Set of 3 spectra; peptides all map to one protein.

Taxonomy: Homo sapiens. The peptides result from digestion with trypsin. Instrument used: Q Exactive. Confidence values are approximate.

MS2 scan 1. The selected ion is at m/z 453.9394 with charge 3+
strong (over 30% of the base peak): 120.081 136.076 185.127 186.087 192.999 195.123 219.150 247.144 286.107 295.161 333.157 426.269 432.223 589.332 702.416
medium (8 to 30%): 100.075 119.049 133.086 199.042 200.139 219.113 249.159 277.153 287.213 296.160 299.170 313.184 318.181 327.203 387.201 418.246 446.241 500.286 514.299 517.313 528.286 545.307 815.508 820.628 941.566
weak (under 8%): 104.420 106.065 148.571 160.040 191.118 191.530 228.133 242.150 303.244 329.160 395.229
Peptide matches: {"VFANILLYIQR[+10.0083]": 0.99}
Annotated peaks: 120.081 = imm. F | 136.076 = imm. Y | 185.127 = y1+ | 186.087 = int(AN) | 191.118 = int(FA-CO) | 200.139 = int(NI-CO) | 219.113 = int(FA) | 219.150 = a2+ | 228.133 = int(NI) | 242.150 = int(IQ) | 247.144 = b2+ | 249.159 = int(LY-CO) | 277.153 = int(LY) | 296.160 = y2-NH3+ | 299.170 = int(ANI) | 313.184 = y2+ | 318.181 = b3+ | 333.157 = int(FAN) | 426.269 = y3+ | 432.223 = b4+ | 446.241 = int(FANI) | 517.313 = a5+ | 528.286 = b5-NH3+ | 545.307 = b5+ | 589.332 = y4+ | 702.416 = y5+ | 815.508 = y6+

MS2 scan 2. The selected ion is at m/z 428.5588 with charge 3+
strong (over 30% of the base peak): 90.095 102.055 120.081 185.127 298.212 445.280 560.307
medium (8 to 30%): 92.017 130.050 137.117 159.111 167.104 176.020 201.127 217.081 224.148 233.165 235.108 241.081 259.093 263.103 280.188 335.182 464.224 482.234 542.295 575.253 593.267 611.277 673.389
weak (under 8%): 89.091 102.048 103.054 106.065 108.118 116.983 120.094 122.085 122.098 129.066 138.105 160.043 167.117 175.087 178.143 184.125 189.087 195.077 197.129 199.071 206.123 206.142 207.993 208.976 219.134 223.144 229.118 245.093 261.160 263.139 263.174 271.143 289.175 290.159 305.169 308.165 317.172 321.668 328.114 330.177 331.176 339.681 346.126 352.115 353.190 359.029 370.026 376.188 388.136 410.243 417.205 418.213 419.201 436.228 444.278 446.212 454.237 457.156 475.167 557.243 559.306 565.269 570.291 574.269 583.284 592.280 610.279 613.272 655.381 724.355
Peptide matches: {"K[+8.0142]SEEEIDFLR[+10.0083]": 0.99}
Annotated peaks: 102.055 = imm. E | 120.081 = imm. F | 167.117 = y1-H2O+ | 185.127 = y1+ | 189.087 = int(SE-CO) | 199.071 = int(SE-H2O) | 217.081 = int(SE) | 223.144 = y3++ | 224.148 = b2+ | 229.118 = int(ID) | 233.165 = int(FL-CO) | 235.108 = int(DF-CO) | 241.081 = int(EE-H2O) | 259.093 = int(EE) | 261.160 = int(FL) | 263.103 = int(DF) | 298.212 = y2+ | 328.114 = int(SEE-H2O) | 335.182 = b3-H2O+ | 346.126 = int(SEE) | 353.190 = b3+ | 376.188 = int(IDF) | 388.136 = int(EEE) | 445.280 = y3+ | 454.237 = a4+ | 464.224 = b4-H2O+ | 475.167 = int(SEEE) | 482.234 = b4+ | 542.295 = y4-H2O+ | 560.307 = y4+ | 565.269 = y9-H2O++ | 583.284 = a5+ | 593.267 = b5-H2O+ | 611.277 = b5+ | 655.381 = y5-H2O+ | 673.389 = y5+ | 724.355 = b6+

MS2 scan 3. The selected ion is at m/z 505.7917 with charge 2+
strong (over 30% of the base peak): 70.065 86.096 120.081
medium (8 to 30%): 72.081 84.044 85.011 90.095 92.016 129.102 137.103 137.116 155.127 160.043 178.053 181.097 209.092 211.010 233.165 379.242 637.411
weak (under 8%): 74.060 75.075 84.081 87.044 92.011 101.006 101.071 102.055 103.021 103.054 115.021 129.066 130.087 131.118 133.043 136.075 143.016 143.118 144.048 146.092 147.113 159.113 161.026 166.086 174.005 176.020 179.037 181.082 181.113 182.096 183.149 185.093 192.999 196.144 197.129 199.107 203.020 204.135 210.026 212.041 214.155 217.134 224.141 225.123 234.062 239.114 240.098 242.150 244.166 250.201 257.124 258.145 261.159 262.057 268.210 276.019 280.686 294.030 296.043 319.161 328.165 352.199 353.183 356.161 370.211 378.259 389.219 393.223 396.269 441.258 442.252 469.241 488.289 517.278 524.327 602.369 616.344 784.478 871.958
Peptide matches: {"EPFLQQLK[+8.0142]": 0.99}
Annotated peaks: 70.065 = imm. P | 84.044 = imm. E-H2O | 86.096 = imm. L/I | 101.071 = imm. Q | 102.055 = a1+ | 120.081 = imm. F | 137.116 = y1-H2O+ | 155.127 = y1+ | 199.107 = a2+ | 209.092 = b2-H2O+ | 214.155 = int(LQ-CO) | 233.165 = int(FL-CO) | 242.150 = int(LQ) | 250.201 = y2-H2O+ | 257.124 = int(QQ) | 261.159 = int(FL) | 268.210 = y2+ | 356.161 = b3-H2O+ | 370.211 = int(LQQ) | 378.259 = y3-H2O+ | 379.242 = y3-NH3+ | 389.219 = int(FLQ) | 396.269 = y3+ | 469.241 = b4-H2O+ | 517.278 = int(FLQQ) | 524.327 = y4+ | 637.411 = y5+ | 784.478 = y6+

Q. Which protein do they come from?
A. Eukaryotic translation initiation factor 3 subunit L (EIF3L, Q9Y262).

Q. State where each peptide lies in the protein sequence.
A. KSEEEIDFLR (207-216), VFANILLYIQR (335-345), EPFLQQLK (438-445).

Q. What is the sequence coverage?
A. 29/564 residues (5%).